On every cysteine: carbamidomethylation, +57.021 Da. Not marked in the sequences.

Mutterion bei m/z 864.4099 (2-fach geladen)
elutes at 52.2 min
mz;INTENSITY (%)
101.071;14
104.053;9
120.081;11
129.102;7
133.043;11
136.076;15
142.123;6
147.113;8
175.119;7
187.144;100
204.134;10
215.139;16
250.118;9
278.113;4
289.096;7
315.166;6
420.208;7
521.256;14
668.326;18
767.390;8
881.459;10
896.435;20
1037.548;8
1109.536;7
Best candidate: TIGSMENVEVFTSEGK (confidence 0.99)
PTMs: none; Matched intensity: 73%; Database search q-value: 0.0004; Residues whose order the peaks leave open: T1-I2, G3-E6, N7-V8, S13-E14
Assigned peaks: 104.053 immonium M, 120.081 immonium F, 129.102 y1-H2O, 147.113 y1, 187.144 a2, 204.134 y2, 215.139 b2, 315.166 y3-H2O, 420.208 y4, 521.256 y5, 668.326 y6, 767.390 y7, 896.435 y8, 1109.536 y10

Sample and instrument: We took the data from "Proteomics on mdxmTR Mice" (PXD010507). The sample under study is from Mus musculus. Sample conditions: strain: mdxmTR; material: skeletal muscle. Protease for the digest: trypsin. Data acquired on Q Exactive.